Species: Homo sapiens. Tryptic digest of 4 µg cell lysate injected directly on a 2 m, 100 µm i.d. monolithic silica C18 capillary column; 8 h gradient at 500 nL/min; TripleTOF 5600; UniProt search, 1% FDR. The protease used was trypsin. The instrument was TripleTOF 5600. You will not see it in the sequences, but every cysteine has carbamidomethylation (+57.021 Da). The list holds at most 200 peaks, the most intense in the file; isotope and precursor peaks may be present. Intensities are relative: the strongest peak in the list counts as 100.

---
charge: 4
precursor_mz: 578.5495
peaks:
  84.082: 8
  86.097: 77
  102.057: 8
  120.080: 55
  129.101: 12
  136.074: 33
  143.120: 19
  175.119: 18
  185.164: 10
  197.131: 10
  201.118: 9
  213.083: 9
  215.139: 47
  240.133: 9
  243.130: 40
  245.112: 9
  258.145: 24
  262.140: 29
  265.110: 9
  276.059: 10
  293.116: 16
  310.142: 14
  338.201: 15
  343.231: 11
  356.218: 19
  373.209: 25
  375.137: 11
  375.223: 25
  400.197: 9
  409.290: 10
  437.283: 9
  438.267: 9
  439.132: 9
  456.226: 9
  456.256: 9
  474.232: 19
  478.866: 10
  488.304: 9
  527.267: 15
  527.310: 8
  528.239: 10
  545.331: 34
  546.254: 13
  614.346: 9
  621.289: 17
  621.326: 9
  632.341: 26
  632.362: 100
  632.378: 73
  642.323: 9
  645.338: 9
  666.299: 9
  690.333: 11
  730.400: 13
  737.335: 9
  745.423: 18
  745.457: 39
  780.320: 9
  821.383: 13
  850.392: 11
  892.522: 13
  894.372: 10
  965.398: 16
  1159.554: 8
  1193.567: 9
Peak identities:
m/z 84.082: immonium K-NH3
m/z 86.097: immonium L/I
m/z 102.057: a1
m/z 120.080: immonium F
m/z 129.101: y1-H2O
m/z 136.074: immonium Y
m/z 215.139: a2
m/z 240.133: int(ISG-H2O)
m/z 243.130: b2
m/z 245.112: y2-NH3
m/z 258.145: int(ISG)
m/z 262.140: y2
m/z 338.201: b3-H2O
m/z 356.218: b3
m/z 375.137: int(VDC)
m/z 375.223: y3
m/z 437.283: b4-H2O
m/z 439.132: int(DCY)
m/z 488.304: y4
m/z 527.310: y5-H2O
m/z 545.331: y5
m/z 546.254: int(PTEAF)
m/z 614.346: y6-H2O
m/z 632.362: y6
m/z 745.457: y7
m/z 892.522: y8
Rank 1: ELLVDCYKPTEAFISGLLDK (90%)
Modifications: only the fixed ones | Chemical formula: C105H167N23O33S | Monoisotopic mass: 2310.1817 Da | Bonds covered: 9 of 19 | Neutral mass: 2310.169 Da | Order not shown by the fragments: E1-L2, V4-A12, D19-K20